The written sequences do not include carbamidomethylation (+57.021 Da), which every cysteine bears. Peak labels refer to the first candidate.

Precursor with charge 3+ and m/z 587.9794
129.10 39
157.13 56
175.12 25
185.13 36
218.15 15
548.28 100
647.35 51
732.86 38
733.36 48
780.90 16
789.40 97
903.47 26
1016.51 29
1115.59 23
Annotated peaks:
- 548.28: y(5)
- 789.40: y(14)(2+)
- 157.13: a(2)
- 647.35: y(6)
- 733.36: y(13)(2+) 13C
- 732.86: y(13)(2+)
- 185.13: b(2)
- 1016.51: b(9)
- 175.12: y(1)
- 1115.59: b(10)
Assignment: AIIFDRDANVVGTSQR
Assignment confidence: 90%
Theoretical neutral mass: 1760.9169 Da
Precursor error: -0.3 ppm
Explained intensity: 84%
Cleavages seen: 6 of 15
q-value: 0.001
Order taken from the database: A1-I2, F4-N9, G12-Q15

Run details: The peptides result from digestion with trypsin. Which instrument? Orbitrap Astral.